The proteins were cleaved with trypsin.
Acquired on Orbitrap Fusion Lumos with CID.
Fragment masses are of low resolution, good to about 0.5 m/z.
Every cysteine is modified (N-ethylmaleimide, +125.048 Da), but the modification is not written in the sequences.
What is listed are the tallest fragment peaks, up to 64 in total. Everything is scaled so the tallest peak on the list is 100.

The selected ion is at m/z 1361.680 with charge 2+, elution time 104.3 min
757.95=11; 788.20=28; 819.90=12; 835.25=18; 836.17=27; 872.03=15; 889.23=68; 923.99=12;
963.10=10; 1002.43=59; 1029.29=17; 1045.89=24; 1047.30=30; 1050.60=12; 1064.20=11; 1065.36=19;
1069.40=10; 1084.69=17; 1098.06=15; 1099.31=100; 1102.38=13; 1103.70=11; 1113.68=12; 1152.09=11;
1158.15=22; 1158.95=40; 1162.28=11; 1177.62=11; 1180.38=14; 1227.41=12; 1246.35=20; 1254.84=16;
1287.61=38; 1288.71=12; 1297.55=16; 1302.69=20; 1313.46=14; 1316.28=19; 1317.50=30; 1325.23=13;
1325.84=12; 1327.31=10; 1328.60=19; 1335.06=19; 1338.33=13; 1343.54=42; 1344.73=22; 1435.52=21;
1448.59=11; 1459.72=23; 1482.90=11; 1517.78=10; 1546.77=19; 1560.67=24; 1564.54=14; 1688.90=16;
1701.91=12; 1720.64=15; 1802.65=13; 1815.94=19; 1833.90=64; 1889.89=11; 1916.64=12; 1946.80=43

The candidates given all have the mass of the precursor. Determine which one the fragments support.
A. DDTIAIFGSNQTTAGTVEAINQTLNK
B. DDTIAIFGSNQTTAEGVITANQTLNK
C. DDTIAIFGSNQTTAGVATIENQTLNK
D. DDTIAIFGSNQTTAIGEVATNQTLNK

Candidate B.

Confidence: near certain, 99%
Peak labels: {"889.23": "y(8)", "1833.90": "b(18)", "1002.43": "y(9)", "1946.80": "y(19)", "1287.61": "y(12)", "788.20": "y(7)", "1560.67": "y(15)", "1459.72": "y(14)", "1435.52": "b(14)", "1246.35": "b(12)-NH3", "1688.90": "y(16)", "1720.64": "b(17)", "1564.54": "b(15)", "1802.65": "y(17)", "1288.71": "y(12) M+1", "1889.89": "y(18)", "1162.28": "b(11)"}